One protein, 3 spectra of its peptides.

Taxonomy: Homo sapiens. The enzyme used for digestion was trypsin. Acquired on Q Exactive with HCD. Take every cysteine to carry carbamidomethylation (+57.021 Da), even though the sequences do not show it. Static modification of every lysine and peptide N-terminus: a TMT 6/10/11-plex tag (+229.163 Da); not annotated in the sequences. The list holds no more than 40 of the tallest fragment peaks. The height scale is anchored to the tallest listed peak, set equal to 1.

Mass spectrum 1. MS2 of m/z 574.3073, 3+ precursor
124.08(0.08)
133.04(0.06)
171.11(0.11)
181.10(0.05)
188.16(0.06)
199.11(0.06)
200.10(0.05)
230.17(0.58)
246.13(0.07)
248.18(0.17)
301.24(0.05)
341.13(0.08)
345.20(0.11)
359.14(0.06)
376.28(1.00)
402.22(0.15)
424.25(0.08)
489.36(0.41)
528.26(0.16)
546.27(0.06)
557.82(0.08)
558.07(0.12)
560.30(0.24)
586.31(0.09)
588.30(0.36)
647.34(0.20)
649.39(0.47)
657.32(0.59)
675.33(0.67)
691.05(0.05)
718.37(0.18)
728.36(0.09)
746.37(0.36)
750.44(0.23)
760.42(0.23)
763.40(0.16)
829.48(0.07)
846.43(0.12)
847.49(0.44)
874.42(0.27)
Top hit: DGWSAQPTCIK 99%
Assignments:
| m/z | ion |
|---|---|
| 376.28 | y_1 |
| 489.36 | y_2 |
| 649.39 | y_3 |
| 750.44 | y_4 |
| 847.49 | y_5 |
| 424.25 | y_5²⁺ |
| 345.20 | b_1 |
| 402.22 | b_2 |
| 588.30 | b_3 |
| 675.33 | b_4 |
| 746.37 | b_5 |
| 874.42 | b_6 |
| 829.48 | y_5-H2O |
| 657.32 | b_4-H2O |
| 728.36 | b_5-H2O |
| 560.30 | a_3 |
| 647.34 | a_4 |
| 718.37 | a_5 |
| 846.43 | a_6 |
| 171.11 | internal-PT-CO |
| 181.10 | internal-PT-H2O |
| 199.11 | internal-PT |
| 200.10 | internal-AQ |
| 341.13 | internal-PTC-H2O |
| 359.14 | internal-PTC |
| 133.04 | imm. C(cam) |
| 230.17 | tag ion |

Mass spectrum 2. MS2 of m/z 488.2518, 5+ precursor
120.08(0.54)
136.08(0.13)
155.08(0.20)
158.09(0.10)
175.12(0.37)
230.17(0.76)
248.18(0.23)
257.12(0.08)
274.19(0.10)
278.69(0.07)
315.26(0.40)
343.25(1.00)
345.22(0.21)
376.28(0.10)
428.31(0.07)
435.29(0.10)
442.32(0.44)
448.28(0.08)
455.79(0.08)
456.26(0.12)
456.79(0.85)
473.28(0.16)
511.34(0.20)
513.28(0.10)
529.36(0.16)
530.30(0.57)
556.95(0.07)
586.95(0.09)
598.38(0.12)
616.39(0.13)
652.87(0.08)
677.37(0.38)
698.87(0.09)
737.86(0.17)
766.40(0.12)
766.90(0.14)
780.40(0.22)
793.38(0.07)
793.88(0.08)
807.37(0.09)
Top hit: IVSSAM(ox)EPDREYHFGQAVR 90%
Assignments:
| m/z | ion |
|---|---|
| 175.12 | y_1 |
| 274.19 | y_2 |
| 345.22 | y_3 |
| 473.28 | y_4 |
| 530.30 | y_5 |
| 677.37 | y_6 |
| 737.86 | y_12²⁺ |
| 343.25 | b_1 |
| 442.32 | b_2 |
| 529.36 | b_3 |
| 616.39 | b_4 |
| 158.09 | y_1-NH3 |
| 456.26 | y_4-NH3 |
| 513.28 | y_5-NH3 |
| 793.38 | y_13-H2O²⁺ |
| 511.34 | b_3-H2O |
| 598.38 | b_4-H2O |
| 315.26 | a_1 |
| 257.12 | internal-GQA |
| 120.08 | imm. F |
| 136.08 | imm. Y |
| 230.17 | tag ion |
| 793.88 | y_13-H2O²⁺ iso1 |

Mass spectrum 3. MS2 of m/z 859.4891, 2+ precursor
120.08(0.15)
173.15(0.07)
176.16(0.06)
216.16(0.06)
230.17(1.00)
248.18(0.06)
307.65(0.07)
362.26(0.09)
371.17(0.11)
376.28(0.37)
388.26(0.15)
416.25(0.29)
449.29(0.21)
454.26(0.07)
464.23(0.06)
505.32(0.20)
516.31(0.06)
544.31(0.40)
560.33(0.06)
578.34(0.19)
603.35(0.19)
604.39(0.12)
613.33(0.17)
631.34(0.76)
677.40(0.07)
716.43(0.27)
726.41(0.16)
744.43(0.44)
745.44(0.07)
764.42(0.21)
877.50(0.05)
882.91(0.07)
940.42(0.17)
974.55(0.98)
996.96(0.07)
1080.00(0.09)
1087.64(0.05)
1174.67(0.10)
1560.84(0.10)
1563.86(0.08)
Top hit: WQSIPLCVEK 99%
Assignments:
| m/z | ion |
|---|---|
| 376.28 | y_1 |
| 505.32 | y_2 |
| 604.39 | y_3 |
| 764.42 | y_4 |
| 877.50 | y_5 |
| 974.55 | y_6 |
| 1087.64 | y_7 |
| 1174.67 | y_8 |
| 416.25 | b_1 |
| 544.31 | b_2 |
| 631.34 | b_3 |
| 744.43 | b_4 |
| 613.33 | b_3-H2O |
| 726.41 | b_4-H2O |
| 388.26 | a_1 |
| 516.31 | a_2 |
| 603.35 | a_3 |
| 716.43 | a_4 |
| 371.17 | internal-PLC |
| 230.17 | tag ion |

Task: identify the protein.
Complement factor H (CFH, P08603).

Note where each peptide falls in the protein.
IVSSAMEPDREYHFGQAVR (157-175), DGWSAQPTCIK (497-507), WQSIPLCVEK (858-867).

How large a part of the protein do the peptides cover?
40 of 1231 residues, which is 3%.